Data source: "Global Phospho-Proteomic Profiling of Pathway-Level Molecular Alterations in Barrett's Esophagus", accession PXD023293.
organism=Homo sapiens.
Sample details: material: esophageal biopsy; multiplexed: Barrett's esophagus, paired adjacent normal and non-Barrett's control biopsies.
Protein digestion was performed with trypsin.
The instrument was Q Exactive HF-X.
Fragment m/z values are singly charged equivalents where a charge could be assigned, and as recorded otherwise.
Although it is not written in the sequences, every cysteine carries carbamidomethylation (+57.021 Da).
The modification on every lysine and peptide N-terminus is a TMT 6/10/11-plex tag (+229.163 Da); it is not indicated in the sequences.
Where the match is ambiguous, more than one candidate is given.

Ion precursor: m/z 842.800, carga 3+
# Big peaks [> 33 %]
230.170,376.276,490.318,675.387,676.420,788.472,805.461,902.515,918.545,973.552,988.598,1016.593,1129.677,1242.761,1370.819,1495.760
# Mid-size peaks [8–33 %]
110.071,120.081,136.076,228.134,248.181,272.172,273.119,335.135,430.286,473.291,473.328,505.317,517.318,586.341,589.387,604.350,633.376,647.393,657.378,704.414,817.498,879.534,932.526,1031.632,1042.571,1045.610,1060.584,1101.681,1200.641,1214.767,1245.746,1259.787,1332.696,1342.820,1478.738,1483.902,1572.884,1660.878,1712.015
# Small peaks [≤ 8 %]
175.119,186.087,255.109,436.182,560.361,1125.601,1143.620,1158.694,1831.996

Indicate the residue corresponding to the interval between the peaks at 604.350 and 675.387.
Taking the difference yields 71.037, in agreement with alanine (A), residue mass 71.037.

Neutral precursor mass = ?
That works out to 2525.378 Da: (m/z − 1.00728) × 3.

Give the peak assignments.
{"tag ion": 230.170, "y2": 490.318, "b6": 788.472, "b8": 973.552, "y1": 376.276, "b5": 675.387, "b7": 902.515, "b13": 1495.760, "y4": 676.420, "y5": 805.461, "y6": 918.545, "y3": 589.387, "imm(Y)": 136.076, "b4": 604.350, "b9": 1060.584, "y7": 1031.632, "b5-H2O": 657.378, "b9-H2O": 1042.571, "b12": 1332.696, "int NAS": 273.119, "b3": 517.318, "b11-H2O": 1200.641, "int IN": 228.134, "a5": 647.393, "b2": 430.286, "int GNY": 335.135, "b13-NH3": 1478.738, "b4-H2O": 586.341, "y2-NH3": 473.291, "int NA": 186.087, "int NAS-H2O": 255.109, "b10-H2O": 1143.620, "int TGNY": 436.182}

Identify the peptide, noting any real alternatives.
{"SLSSAINASTGNYLLESVNK": "99%"}

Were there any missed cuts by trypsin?
Missed sites: 0.

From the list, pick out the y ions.
y1, y2, y3, y4, y5, y6 and y7.

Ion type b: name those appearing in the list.
b2, b3, b4, b5, b6, b7, b8, b9, b12 and b13.

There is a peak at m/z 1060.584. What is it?
m/z 1060.584 is labelled b9, which refers to the first 9 residues (SLSSAINAS), charge 1+.